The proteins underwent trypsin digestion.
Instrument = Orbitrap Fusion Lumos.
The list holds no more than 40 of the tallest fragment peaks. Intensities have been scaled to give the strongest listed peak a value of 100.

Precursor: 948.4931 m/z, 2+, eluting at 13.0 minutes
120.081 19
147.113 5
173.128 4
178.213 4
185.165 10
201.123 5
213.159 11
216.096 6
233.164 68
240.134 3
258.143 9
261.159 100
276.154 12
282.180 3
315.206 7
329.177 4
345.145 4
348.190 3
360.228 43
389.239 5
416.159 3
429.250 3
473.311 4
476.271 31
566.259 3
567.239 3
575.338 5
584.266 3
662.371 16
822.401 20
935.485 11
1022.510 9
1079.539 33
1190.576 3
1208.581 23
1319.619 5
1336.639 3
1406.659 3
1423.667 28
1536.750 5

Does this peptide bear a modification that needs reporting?
Yes; carbamidomethylation on C11.

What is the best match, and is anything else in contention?
FIVLSQEGSLC[+57.0215]SVSIEK (confidence 99%)

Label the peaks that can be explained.
120.081 -> immonium F, 147.113 -> y1, 173.128 -> LS-CO internal, 185.165 -> IV-CO internal, 201.123 -> LS internal, 213.159 -> IV internal, 216.096 -> SQ internal, 233.164 -> a2, 258.143 -> y2-H2O, 261.159 -> b2, 276.154 -> y2, 360.228 -> b3, 389.239 -> y3, 473.311 -> b4, 476.271 -> y4, 575.338 -> y5, 662.371 -> y6, 822.401 -> y7, 935.485 -> y8, 1022.510 -> y9, 1079.539 -> y10, 1190.576 -> y11-H2O, 1208.581 -> y11, 1319.619 -> y12-NH3, 1336.639 -> y12, 1423.667 -> y13, 1536.750 -> y14